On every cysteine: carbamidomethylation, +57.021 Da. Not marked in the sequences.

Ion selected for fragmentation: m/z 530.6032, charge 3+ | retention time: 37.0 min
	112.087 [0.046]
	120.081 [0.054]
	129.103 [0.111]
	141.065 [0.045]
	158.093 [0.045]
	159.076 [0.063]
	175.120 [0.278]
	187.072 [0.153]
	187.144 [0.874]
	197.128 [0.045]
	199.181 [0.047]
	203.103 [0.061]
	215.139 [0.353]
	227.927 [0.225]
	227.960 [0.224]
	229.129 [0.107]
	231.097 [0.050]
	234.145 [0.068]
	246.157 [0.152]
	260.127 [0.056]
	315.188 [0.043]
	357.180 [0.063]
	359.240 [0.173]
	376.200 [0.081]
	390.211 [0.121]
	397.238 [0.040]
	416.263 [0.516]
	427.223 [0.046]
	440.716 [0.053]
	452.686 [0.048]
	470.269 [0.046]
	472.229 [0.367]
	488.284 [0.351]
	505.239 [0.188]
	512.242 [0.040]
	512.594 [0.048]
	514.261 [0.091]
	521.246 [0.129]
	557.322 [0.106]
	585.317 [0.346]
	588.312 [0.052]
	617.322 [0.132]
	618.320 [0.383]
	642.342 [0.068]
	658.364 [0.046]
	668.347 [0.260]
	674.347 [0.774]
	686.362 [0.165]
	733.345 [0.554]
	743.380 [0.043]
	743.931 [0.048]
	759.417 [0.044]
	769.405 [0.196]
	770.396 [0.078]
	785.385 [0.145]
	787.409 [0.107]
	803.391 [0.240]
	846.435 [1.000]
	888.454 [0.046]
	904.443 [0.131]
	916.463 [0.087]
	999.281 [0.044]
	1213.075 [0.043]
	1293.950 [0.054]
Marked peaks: 175.120 = y1 +R; 246.157 = y2 +A; 359.240 = y3 +I; 488.284 = y4 +E; 617.322 = y5 +E; 674.347 = y6 +G; 803.391 = y7 +E; 904.443 = y8 +T; 472.229 = b3 +RWE; 585.317 = b4 +L; 686.362 = b5 +T; 787.409 = b6 +T; 916.463 = b7 +E; 158.093 = y1-NH3; 229.129 = y2-NH3; 470.269 = y4-H2O; 785.385 = y7-H2O; 668.347 = b5-H2O; 769.405 = b6-H2O; 770.396 = b6-NH3; 315.188 = a2; 557.322 = a4; 658.364 = a5; 759.417 = a6; 888.454 = a7; 112.087 = R-NH3 immonium
Leading candidate: RWELTTEGEEIAR
Probability correct: 99%
Precursor mass error: +2.0 ppm
Matched intensity: 42%
Bond coverage: 10 of 12
Neutral mass: 1588.788 Da
Order not shown by the fragments: R1-E3

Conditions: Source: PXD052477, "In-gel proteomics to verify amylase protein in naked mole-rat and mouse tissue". Species listed for the study: Mus musculus and Heterocephalus glaber. The sample: extract: in-gel tryptic digest. The peptides come from proteins digested with trypsin. Spectra were acquired by HCD fragmentation; the instrument was Orbitrap Exploris 480.